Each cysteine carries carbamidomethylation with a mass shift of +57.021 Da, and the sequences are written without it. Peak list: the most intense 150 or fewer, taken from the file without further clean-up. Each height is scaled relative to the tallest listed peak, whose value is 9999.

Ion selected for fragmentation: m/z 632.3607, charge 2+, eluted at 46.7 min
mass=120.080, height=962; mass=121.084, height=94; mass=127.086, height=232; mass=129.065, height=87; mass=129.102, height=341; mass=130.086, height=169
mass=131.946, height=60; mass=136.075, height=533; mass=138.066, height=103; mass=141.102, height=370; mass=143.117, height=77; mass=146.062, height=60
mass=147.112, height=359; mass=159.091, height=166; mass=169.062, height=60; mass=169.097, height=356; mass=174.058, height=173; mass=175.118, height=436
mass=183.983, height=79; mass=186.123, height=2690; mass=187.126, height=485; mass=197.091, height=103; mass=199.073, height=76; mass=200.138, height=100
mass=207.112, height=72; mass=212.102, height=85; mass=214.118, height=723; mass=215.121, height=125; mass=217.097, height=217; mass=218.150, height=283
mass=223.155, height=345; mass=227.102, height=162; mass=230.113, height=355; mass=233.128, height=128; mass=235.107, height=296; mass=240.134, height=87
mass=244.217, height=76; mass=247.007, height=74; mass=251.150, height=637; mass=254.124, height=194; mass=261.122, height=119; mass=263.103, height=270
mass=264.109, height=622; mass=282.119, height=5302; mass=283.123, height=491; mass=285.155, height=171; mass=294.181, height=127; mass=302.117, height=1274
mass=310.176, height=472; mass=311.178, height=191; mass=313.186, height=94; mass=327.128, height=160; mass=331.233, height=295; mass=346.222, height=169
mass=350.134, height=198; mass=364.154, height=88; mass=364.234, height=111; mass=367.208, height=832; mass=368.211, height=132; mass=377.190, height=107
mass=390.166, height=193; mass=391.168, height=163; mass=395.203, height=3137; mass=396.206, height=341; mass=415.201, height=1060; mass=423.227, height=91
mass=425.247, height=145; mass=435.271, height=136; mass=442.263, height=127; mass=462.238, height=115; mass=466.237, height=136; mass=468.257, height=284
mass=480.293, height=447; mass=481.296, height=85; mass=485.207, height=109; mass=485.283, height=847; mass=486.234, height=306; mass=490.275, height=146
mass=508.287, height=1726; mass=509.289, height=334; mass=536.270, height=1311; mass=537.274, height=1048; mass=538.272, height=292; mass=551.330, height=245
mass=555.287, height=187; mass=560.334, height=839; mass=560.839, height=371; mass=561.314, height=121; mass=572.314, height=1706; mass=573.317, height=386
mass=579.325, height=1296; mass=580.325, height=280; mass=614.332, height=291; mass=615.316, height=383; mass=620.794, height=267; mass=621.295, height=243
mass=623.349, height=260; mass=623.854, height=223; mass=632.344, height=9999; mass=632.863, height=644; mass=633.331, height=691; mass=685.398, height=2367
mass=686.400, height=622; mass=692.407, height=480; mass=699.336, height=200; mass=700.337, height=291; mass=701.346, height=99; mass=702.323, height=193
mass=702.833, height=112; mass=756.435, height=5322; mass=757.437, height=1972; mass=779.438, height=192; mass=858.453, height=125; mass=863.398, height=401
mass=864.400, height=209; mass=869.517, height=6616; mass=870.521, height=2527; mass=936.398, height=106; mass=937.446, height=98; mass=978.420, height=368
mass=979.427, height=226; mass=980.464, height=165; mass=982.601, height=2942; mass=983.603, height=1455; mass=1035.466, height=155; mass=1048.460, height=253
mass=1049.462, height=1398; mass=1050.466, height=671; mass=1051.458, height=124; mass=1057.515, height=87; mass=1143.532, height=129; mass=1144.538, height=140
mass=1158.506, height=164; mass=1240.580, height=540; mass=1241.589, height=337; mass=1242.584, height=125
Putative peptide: SGHLLAISPGGVR
ID confidence: secure
Next best: none in contention
Modifications: none
Calculated mass: 1262.7095 Da
Share of listed intensity explained: 55%
Protein: DGAT1/2-independent enzyme synthesizing storage lipids (TMEM68, Q96MH6)
Position in protein: 189-201
Protein's organism: Homo sapiens
Peaks accounted for:
869.517	y9
756.435	y8
282.119	b3
395.203	b4
982.601	y10
870.521	y9 iso1
685.398	y7
757.437	y8 iso1
508.287	b5
572.314	y6
983.603	y10 iso1
579.325	b6
485.283	y5
560.334	y11++
367.208	a4
251.150	internal HL
686.400	y7 iso1
264.109	b3-H2O
283.123	b3 iso1
692.407	b7
480.293	a5
175.118	y1
573.317	y6 iso1
560.839	y11++ iso1
223.155	internal HL-CO
396.206	b4 iso1
509.289	b5 iso1
468.257	y5-NH3
580.325	b6 iso1
623.349	parent-H2O++
551.330	y11-H2O++
623.854	parent-H2O++ iso1
254.124	a3
779.438	b8
555.287	y6-NH3
490.275	b5-H2O
435.271	internal HLLA
368.211	a4 iso1
561.314	b6-H2O
364.234	internal HLL
377.190	b4-H2O
212.102	internal PGG
481.296	a5 iso1
Likely co-fragmented peptide: NVADYYPEYK, charge 2, m/z 631.29; its peaks: y1 147.112, b2 214.118, b3 285.155, y2 310.176, y4 536.270, y5 699.336, y8 1048.460

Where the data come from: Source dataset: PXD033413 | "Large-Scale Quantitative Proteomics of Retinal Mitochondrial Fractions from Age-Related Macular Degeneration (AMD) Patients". The sample was taken from Homo sapiens. Sample details: material: retinal pigment epithelium, organelle-enriched fraction; clinical group: early AMD (Minnesota Grading System stage 2). Proteins were subjected to digestion with trypsin. Mass spectrometer used: Orbitrap Fusion Lumos.